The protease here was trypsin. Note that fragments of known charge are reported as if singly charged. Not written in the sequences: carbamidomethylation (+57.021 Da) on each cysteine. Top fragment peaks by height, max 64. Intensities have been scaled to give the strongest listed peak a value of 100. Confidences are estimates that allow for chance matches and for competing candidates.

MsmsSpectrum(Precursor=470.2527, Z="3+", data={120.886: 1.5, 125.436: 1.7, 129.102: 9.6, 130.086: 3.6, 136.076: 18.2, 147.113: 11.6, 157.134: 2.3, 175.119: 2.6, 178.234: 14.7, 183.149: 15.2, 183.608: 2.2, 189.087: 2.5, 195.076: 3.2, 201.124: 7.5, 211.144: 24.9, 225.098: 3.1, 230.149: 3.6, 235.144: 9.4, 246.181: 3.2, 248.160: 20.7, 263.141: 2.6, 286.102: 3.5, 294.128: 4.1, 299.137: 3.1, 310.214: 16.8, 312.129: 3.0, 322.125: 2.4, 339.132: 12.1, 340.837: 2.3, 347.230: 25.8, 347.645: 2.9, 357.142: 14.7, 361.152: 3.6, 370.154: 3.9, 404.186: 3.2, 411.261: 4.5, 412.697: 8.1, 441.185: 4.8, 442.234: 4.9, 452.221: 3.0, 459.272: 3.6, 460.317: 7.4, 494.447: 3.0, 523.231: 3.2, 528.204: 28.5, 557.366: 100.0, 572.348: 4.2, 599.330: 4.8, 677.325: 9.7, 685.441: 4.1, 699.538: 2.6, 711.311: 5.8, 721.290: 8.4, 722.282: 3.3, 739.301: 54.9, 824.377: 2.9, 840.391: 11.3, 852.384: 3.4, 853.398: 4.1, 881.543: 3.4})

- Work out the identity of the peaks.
  557.366 y5
739.301 b7
528.204 b5
347.230 y3
211.144 internal-IP
248.160 y2
310.214 internal-PIV
183.149 internal-IP-28
147.113 y1
129.102 y1-18
721.290 b7-18
201.124 internal-VT
460.317 y4
411.261 internal-PIVT
370.154 b7(2+)
130.086 y1-17
230.149 y2-18
361.152 b7-18(2+)
286.102 b3-18
881.543 y8
852.384 b8
225.098 internal-SH
299.137 internal-SPN
312.129 internal-SHS
189.087 a2

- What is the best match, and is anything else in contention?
  TDSHSPNIPIVTK - 0.99

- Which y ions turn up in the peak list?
  y1, y2, y3, y4, y5 and y8.

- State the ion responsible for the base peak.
  m/z 557.366 is identified as y5, representing the last 5 residues (PIVTK), charge 1+.

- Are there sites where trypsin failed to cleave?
  Zero missed sites.

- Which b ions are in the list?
  b5, b7 and b8.